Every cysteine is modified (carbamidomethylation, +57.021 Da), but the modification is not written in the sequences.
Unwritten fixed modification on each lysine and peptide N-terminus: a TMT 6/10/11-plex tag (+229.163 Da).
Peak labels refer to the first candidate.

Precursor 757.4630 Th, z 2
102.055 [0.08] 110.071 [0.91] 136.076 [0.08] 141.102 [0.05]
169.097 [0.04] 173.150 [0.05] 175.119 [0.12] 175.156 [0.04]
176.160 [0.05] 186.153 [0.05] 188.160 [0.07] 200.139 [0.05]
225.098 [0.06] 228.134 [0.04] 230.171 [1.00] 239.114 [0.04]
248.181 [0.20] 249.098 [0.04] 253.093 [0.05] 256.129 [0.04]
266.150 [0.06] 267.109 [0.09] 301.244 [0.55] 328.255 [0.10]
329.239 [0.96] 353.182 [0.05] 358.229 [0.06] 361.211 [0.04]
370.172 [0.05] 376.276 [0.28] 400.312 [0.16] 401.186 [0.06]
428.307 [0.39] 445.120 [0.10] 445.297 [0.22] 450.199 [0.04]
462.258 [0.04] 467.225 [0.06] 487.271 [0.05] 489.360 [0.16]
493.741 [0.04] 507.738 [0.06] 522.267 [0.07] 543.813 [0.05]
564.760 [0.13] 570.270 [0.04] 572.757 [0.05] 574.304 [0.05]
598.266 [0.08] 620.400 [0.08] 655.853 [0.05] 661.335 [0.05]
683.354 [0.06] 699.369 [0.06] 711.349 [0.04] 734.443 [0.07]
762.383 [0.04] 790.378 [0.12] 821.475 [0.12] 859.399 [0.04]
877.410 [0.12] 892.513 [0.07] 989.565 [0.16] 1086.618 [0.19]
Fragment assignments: 376.276 y1, 489.360 y2, 620.400 y3, 734.443 y4, 821.475 y5, 892.513 y6, 989.565 y7, 1086.618 y8, 543.813 y8^2, 329.239 b1, 428.307 b2, 301.244 a1, 400.312 a2, 256.129 int(PAS), 266.150 int(PPA), 353.182 int(PPAS), 370.172 int(PASN), 467.225 int(PPASN), 598.266 int(PPASNM), 230.171 whole tag
Peptide: VVPPASNMLK (0.99)
Modified residues: only the fixed ones; Monoisotopic mass: 1512.9104 Da; Matched intensity: 54%; Bond coverage: 9 of 9; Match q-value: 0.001; From protein: Cysteine-rich secretory protein 1 (CRISP1, P54107); Protein positions: 55-64; Protein's organism: Homo sapiens; Residues whose order the peaks leave open: none

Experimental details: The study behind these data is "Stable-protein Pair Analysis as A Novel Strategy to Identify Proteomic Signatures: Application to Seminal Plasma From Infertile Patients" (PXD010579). organism=Homo sapiens. The sample: material: seminal plasma. The protease here was trypsin. Setup: LTQ Orbitrap Velos, HCD.